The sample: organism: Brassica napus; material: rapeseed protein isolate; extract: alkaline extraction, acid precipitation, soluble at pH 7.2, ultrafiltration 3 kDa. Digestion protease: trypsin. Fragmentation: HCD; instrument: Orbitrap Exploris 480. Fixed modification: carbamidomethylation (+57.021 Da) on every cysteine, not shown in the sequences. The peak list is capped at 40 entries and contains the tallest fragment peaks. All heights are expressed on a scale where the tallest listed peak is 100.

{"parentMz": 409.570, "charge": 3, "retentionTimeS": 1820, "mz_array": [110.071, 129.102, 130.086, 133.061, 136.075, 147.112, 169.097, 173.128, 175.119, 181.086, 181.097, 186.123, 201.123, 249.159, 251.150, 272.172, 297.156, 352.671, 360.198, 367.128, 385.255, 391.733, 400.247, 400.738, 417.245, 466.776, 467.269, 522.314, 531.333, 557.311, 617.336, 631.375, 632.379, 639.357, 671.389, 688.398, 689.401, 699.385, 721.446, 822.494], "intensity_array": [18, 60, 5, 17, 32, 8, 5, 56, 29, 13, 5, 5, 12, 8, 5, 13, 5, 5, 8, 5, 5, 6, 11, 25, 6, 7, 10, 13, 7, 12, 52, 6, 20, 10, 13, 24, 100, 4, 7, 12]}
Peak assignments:
175.12	y1
272.17	y2
385.26	y3
522.31	y4
721.45	y6
822.49	y7
557.31	y9^2
466.78	y8-18^2
467.27	y8-17^2
249.16	a2
110.07	immonium H
136.08	immonium Y
Proposed sequence: IYQTAKHLPR (99%)
Modifications: none
Share of listed intensity explained: 25%
Bonds covered: 7 of 9